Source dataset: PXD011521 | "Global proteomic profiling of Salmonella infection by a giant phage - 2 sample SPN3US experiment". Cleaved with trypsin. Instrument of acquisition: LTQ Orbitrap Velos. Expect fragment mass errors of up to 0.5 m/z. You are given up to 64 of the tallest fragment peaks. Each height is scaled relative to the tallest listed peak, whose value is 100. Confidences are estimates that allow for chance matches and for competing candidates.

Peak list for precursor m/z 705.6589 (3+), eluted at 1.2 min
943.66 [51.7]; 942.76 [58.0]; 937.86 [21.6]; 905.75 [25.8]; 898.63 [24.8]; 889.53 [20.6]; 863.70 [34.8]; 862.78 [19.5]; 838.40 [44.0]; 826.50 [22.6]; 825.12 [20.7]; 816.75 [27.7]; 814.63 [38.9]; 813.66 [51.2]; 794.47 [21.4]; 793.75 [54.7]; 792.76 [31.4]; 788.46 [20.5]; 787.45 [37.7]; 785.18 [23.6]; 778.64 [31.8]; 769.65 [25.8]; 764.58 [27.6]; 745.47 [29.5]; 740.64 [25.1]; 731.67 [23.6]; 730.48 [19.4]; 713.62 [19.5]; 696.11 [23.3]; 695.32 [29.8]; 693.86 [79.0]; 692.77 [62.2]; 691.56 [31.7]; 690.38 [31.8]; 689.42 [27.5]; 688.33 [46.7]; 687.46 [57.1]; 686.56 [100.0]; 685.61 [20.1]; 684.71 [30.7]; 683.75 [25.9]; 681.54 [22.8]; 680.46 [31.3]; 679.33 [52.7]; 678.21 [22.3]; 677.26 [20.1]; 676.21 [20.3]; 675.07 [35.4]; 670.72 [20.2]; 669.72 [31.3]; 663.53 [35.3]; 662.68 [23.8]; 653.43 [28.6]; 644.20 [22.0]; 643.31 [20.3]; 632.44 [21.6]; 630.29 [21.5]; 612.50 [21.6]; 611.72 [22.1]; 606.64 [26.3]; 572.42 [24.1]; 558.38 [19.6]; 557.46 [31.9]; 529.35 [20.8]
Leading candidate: GETQINTDLTGFGQWEYR (confidence 0.90)
Monoisotopic mass: 2113.9705 Da; Precursor mass error: -7.4 ppm; Intensity explained: 17%; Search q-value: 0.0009; Neutral mass: 2113.955 Da
Peak labels: y11^2 at 686.56, y13^2 at 793.75, y6 at 838.40, y4 at 653.43, y9^2 at 572.42, b5 at 529.35, b15^2 at 825.12, b16^2 at 889.53, b6 at 643.31